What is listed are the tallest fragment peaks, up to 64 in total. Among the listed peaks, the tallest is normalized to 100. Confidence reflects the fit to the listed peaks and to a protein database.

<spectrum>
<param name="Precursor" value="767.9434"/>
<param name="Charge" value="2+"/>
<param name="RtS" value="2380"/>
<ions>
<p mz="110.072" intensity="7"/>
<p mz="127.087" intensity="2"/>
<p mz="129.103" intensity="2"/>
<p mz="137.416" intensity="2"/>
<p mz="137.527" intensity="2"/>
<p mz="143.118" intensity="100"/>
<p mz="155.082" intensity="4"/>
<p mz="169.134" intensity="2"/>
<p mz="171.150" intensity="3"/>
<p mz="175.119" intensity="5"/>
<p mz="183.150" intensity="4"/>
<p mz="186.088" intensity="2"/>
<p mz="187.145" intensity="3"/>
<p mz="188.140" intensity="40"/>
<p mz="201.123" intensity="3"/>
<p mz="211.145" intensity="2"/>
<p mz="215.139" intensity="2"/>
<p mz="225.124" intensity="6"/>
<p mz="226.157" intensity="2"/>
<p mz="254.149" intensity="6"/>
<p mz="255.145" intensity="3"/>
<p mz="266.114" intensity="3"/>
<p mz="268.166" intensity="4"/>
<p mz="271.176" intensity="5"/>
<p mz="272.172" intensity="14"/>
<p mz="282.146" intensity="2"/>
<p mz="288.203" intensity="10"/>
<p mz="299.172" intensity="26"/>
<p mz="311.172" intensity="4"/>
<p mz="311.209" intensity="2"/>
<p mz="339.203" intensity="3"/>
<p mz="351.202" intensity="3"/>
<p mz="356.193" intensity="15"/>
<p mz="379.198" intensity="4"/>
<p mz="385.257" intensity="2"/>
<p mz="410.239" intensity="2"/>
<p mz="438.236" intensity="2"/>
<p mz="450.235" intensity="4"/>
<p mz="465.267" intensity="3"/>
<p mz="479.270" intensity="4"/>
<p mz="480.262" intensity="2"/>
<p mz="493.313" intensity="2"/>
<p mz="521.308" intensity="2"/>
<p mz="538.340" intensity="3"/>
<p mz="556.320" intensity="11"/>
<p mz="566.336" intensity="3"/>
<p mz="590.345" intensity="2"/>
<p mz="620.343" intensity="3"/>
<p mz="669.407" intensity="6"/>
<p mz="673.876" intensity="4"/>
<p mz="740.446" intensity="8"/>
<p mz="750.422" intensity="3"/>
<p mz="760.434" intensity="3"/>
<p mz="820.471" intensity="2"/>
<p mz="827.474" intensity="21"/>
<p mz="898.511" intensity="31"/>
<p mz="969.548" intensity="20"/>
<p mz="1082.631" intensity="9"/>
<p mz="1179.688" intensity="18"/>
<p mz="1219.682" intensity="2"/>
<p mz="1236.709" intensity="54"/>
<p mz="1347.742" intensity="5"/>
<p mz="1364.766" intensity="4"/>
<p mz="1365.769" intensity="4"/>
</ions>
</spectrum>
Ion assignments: {"175.119": "y1", "272.172": "y2", "385.257": "y3", "556.320": "y5", "669.407": "y6", "740.446": "y7", "827.474": "y8", "898.511": "y9", "969.548": "y10", "1082.631": "y11", "1179.688": "y12", "590.345": "y12²⁺", "1236.709": "y13", "1364.766": "y14", "299.172": "b2", "356.193": "b3", "566.336": "b5", "255.145": "y2-NH3", "1219.682": "y13-NH3", "1347.742": "y14-NH3", "673.876": "y14-H2O²⁺", "282.146": "b2-NH3", "620.343": "b6-NH3", "143.118": "a1", "271.176": "a2", "538.340": "a5", "127.087": "int GP-CO", "155.082": "int GP", "183.150": "int PL-CO", "186.088": "int QG", "211.145": "int PL", "268.166": "int GPL", "339.203": "int GPLA", "1365.769": "y14 13C"}
Interpretation: [+57.0215]-LQGPLAASAIGNIPR
Assignment confidence: favoured
Observed mass: 1533.872 Da

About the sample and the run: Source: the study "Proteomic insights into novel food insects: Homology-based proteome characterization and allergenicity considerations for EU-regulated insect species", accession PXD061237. The sample: material: dried whole insect powder. The sample was digested using trypsin. MS used: Q Exactive HF.